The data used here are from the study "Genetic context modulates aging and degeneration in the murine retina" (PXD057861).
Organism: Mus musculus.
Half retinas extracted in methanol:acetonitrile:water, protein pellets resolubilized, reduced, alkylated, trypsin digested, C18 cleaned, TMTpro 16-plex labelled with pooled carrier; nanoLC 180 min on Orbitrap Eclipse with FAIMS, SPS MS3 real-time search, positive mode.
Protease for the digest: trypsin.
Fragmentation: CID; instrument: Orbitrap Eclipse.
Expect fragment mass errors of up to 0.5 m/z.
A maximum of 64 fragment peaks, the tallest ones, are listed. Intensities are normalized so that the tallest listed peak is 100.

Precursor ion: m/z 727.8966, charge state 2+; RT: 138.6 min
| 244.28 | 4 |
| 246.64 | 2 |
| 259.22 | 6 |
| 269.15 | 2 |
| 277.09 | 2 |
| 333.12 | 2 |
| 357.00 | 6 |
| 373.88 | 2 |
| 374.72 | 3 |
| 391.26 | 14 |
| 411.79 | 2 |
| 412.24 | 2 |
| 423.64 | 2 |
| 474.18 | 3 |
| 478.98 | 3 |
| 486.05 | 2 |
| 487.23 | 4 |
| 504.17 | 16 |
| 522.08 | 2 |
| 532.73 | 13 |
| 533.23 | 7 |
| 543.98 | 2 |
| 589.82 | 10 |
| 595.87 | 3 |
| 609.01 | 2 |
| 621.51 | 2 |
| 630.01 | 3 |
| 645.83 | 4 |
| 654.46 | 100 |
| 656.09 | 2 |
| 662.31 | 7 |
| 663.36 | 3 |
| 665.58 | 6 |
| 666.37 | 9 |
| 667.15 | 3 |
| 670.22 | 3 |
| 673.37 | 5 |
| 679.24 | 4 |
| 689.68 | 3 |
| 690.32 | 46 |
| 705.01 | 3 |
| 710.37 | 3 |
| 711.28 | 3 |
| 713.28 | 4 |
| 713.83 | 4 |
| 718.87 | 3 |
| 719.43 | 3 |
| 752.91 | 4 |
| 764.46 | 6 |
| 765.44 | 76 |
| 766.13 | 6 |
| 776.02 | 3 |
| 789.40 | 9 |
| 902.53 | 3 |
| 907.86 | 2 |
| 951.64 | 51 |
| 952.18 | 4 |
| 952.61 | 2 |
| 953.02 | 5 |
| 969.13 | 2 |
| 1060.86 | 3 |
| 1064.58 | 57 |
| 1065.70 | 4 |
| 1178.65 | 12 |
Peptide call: [+304.2071]-TFLVWINEE
Posterior probability: 0.99
Other candidates: none found
Modifications: a TMTpro tag on the N-terminus
Precursor error: +0.6 ppm
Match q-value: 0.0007
Cleavage: one end was not made by the enzyme
Stretches of unproven order: T1-F2
Assignments:
277.09,y2
391.26,y3
504.17,y4
690.32,y5
789.40,y6
902.53,y7
666.37,b3
765.44,b4
951.64,b5
1064.58,b6
1178.65,b7
487.23,y4-NH3
718.87,p-H2O++
1065.70,b6 M+1